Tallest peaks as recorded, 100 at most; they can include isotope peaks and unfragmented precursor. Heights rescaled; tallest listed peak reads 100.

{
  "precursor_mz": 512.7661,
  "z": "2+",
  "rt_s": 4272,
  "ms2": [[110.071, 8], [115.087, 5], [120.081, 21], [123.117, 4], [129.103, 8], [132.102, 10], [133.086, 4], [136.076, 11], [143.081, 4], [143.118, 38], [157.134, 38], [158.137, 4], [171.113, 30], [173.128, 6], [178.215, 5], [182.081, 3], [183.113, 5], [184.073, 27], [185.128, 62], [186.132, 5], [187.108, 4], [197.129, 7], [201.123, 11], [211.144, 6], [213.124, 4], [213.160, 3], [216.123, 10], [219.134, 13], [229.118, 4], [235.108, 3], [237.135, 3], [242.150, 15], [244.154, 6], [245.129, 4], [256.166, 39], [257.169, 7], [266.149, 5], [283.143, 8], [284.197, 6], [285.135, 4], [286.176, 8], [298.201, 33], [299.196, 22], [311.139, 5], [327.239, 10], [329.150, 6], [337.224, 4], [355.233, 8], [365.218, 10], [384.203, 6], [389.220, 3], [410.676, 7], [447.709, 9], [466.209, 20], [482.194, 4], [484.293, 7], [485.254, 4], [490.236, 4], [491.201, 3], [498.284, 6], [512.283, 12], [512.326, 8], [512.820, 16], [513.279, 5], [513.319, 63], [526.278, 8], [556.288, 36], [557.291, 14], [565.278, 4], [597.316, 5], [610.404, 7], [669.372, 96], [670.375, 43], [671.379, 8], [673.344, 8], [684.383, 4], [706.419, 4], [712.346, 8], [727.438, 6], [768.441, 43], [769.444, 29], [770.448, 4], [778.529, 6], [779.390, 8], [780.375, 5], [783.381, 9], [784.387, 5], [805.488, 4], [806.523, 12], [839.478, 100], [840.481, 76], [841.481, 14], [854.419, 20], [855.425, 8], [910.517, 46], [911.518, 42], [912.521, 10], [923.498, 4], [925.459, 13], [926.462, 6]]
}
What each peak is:
- 110.07: imm H
- 120.08: imm F
- 136.08: imm Y
- 143.12: a2
- 171.11: b2
- 182.08: y1
- 242.15: b3
- 283.14: y4^2
- 311.14: y2-H2O
- 329.15: y2
- 466.21: y3
- 565.28: y4
- 712.35: y5
- 783.38: y6
- 784.39: y6 iso1
- 854.42: y7
- 855.43: y7 iso1
- 925.46: y8
- 926.46: y8 iso1
Call: VAAAFVHFY
Confidence: 99%
Molecular formula: C52H69N11O11 | Intensity explained: 16% | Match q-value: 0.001 | Source protein: Adiponectin receptor protein 1 (ADIPOR1, Q96A54) | Organism: Homo sapiens
Likely co-fragmented peptide: IAAVIARFY (2+), giving b2 185.13, b3 256.17, b4 355.23, y3 485.25, y4 556.29, y5 669.37, y6 768.44, y7 839.48, y8 910.52

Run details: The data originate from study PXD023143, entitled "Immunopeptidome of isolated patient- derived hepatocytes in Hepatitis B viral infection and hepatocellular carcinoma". The sample is from Homo sapiens. Sample conditions: extract: HLA-I bound peptides (immunoprecipitation). Digestion: none; peptides measured without protease treatment. The mass spectrometer used was Orbitrap Fusion Lumos, with HCD as the fragmentation method.